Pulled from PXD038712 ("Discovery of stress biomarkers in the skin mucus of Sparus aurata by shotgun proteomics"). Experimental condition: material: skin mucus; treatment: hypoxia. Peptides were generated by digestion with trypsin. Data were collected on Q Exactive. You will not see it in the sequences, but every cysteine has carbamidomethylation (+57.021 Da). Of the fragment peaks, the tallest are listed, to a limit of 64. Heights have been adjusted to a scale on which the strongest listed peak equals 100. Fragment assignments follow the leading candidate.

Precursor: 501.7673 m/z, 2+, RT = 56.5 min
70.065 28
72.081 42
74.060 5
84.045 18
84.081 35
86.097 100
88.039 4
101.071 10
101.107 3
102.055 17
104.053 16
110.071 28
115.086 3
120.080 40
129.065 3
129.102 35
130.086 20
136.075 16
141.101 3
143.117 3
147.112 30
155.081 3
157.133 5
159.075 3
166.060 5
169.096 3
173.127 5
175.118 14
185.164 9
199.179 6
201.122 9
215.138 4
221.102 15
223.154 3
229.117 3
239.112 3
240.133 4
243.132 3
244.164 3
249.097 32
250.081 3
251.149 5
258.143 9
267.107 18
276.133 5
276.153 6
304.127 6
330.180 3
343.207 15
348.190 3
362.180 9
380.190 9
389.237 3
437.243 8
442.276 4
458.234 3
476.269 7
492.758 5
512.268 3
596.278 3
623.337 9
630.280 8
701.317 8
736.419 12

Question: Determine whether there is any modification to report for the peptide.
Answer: No reportable modification.

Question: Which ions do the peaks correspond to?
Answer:
y1 +K: 147.112
y2 +E: 276.153
y3 +L: 389.237
y4 +S: 476.269
y5 +F: 623.337
y6 +L: 736.419
y7^2 +H: 437.243
b2 +EH: 267.107
b3 +L: 380.190
y1-H2O: 129.102
y1-NH3: 130.086
y2-H2O: 258.143
b2-H2O: 249.097
b3-H2O: 362.180
b5-H2O: 596.278
a1: 102.055
a2: 239.112
parent-H2O^2: 492.758
internal SL-CO: 173.127
internal SL: 201.122
internal LE-CO: 215.138
internal HL-CO: 223.154
internal LE: 243.132
internal HL: 251.149
internal LFS-H2O: 330.180
internal LFS: 348.190
immonium E-H2O: 84.045
immonium K-NH3: 84.081
immonium L/I: 86.097
immonium K: 101.107
immonium H: 110.071
immonium F: 120.080

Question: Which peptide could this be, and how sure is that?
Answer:
- EHLFSLEK 99%

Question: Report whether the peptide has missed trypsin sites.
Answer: The peptide contains none.

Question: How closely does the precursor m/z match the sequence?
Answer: Calculation gives m/z 501.7664, hence an error of +1.8 ppm.

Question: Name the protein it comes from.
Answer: Myg1 exonuclease (MYG1, A0A671Y9K1), residues 295 to 302.

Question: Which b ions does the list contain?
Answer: b2 and b3.